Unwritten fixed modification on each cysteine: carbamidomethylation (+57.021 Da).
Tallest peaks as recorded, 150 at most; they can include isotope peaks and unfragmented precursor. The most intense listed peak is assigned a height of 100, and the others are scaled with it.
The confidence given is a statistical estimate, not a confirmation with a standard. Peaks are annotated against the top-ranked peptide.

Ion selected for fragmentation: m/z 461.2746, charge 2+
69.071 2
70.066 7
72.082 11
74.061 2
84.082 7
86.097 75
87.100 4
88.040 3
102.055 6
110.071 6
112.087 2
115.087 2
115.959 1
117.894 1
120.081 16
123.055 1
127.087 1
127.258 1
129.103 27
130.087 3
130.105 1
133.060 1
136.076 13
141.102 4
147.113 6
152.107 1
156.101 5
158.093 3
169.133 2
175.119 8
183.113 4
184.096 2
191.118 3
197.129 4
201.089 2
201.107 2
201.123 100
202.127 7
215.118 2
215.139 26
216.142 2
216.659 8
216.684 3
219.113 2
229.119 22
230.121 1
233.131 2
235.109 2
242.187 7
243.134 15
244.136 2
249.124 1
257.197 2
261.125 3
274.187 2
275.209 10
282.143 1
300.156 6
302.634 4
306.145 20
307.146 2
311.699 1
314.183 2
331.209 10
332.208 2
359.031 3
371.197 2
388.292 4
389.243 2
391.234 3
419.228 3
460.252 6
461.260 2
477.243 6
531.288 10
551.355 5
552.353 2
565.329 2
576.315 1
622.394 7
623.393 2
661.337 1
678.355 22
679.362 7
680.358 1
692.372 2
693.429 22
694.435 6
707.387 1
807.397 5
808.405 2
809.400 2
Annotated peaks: K-NH3 immonium (84.082), L/I immonium (86.097), L/I immonium 13C (87.100), a1 (88.040), y1-H2O (129.103), y1-NH3 (130.087), y1-H2O 13C (130.105), Y immonium (136.076), y1 (147.113), a2 (201.123), a2 13C (202.127), b2 (229.119), b2 13C (230.121), int AY (235.109), int LK (242.187), y2-H2O (257.197), y2 (275.209), b3-H2O (282.143), b3 (300.156), int AAY (306.145), int AAY 13C (307.146), y5^2+ (311.699), b4 (371.197), y3 (388.292), int IAAY (419.228), y4 (551.355), y4 13C (552.353), y5 (622.394), y5 13C (623.393), y6 (693.429), y6 13C (694.435)
Peptide: DIAAYLKK (0.85) or DIAAYIKK (0.15)
These differ only by I and L, which have the same mass.
PTMs: none
Chemical formula: C43H72N10O12
Error: +1.7 ppm
Share of listed intensity explained: 59%
Cleavages seen: 6 of 7
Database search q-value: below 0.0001
Likely co-fragmented peptide: LEFAEGVR/2 at m/z 460.75, with y1 (175.119), b2 (243.134), y2 (274.187), y3 (331.209), y4 (460.252), y5 (531.288), y6 (678.355), y7 (807.397)

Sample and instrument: The material is from Echinococcus multilocularis. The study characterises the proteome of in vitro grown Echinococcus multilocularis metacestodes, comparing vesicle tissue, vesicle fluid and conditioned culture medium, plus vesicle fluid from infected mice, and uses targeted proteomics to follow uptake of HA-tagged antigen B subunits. Sample conditions: material: metacestode vesicle tissue; method: nanoLC C18, Q Exactive, data-dependent label-free. Proteolysis was carried out with trypsin. Fragmented by HCD.